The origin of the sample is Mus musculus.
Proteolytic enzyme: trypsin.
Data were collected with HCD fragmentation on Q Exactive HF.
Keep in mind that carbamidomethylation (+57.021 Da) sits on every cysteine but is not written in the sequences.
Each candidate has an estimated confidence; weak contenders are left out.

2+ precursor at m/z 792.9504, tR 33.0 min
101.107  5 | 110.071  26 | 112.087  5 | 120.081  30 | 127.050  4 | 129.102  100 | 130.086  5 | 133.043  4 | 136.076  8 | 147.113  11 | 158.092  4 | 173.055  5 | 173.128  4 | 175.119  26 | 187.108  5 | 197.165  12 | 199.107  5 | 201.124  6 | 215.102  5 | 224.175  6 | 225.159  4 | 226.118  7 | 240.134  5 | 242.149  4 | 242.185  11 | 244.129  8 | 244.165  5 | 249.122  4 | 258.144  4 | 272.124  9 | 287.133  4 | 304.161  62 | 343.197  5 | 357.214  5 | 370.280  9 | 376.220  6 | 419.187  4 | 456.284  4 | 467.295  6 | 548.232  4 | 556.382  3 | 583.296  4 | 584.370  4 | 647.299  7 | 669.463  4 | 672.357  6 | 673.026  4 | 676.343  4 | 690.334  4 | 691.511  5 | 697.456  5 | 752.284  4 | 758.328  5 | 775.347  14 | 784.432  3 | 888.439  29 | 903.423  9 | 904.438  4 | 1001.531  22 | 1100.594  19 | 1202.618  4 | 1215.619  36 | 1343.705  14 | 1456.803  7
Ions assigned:
- 304.161: y2
- 1215.619: y10
- 888.439: y7
- 175.119: y1
- 1001.531: y8
- 1100.594: y9
- 1343.705: y11
- 775.347: y6
- 242.185: b2
- 370.280: b3
- 244.129: int. KD
- 647.299: y5
- 1456.803: y12
- 672.357: y11(2+)
- 224.175: b2-H2O
- 467.295: b4-H2O
- 187.108: int. DV-CO
- 357.214: int. LKD
- 697.456: b6
- 215.102: int. DV
- 343.197: int. KDV
- 112.087: imm R-NH3
- 758.328: y6-NH3
- 101.107: a1
- 158.092: y1-NH3
- 456.284: int. LKDV
- 548.232: y4
- 419.187: y3
- 242.149: int. LQ
- 225.159: b2-NH3
- 287.133: y2-NH3
- 584.370: b5
- 669.463: a6
- 784.432: precursor-NH3(2+)
- 556.382: a5
Shortlist:
  KLKDVLLQVEDER, very strong
Elemental formula: C69H121N19O23
Explained intensity: 55%
Bonds covered: 12 of 12
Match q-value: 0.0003
Protein: Myosin-9 (Myh9, Q8VDD5)
Organism: Mus musculus
Neutral mass: 1583.886 Da
Order not shown by the fragments: none